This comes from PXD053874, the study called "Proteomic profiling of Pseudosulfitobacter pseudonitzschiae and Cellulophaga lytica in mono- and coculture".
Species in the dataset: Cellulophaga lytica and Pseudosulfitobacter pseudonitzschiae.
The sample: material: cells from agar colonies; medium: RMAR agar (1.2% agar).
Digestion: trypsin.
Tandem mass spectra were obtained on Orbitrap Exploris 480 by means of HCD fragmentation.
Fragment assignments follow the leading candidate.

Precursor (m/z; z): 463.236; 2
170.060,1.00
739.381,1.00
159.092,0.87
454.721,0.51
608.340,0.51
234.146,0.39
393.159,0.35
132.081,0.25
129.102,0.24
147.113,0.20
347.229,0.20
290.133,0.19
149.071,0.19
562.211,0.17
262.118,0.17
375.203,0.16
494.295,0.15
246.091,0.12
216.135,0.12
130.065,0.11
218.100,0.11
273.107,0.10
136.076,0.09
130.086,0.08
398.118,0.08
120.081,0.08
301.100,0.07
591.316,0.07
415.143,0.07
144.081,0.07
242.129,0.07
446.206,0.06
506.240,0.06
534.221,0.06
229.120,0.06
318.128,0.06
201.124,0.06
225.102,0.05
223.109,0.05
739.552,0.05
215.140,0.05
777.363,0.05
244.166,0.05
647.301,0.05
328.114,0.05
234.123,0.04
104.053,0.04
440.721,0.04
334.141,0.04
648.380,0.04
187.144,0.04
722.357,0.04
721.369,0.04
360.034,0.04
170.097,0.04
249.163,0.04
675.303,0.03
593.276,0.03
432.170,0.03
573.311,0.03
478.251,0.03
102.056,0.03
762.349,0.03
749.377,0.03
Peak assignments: {"immonium M": 104.053, "immonium F": 120.081, "y1-H2O": 129.102, "y1-NH3": 130.086, "y1": 147.113, "immonium W": 159.092, "int. IS": 201.124, "y2-H2O": 216.135, "int. NF-CO": 234.123, "y2": 234.146, "int. MN": 246.091, "int. NF": 262.118, "a2": 290.133, "b2": 318.128, "y3": 347.229, "int. NFI": 375.203, "int. MNF": 393.159, "b3-NH3": 415.143, "b3": 432.170, "parent-NH3²⁺": 454.721, "y4": 494.295, "int. MNFI": 506.240, "b4-NH3": 562.211, "y5-NH3": 591.316, "y5": 608.340, "b5-NH3": 675.303, "y6-H2O": 721.369, "y6-NH3": 722.357, "y6": 739.381}
Possible identities:
#1 WMNFISK | very high, 99%
Modifications: none
Matched intensity: 66%
Backbone bonds with an ion: 6 of 6
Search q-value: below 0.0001
Organism: Cellulophaga lytica
Measured neutral mass: 924.457 Da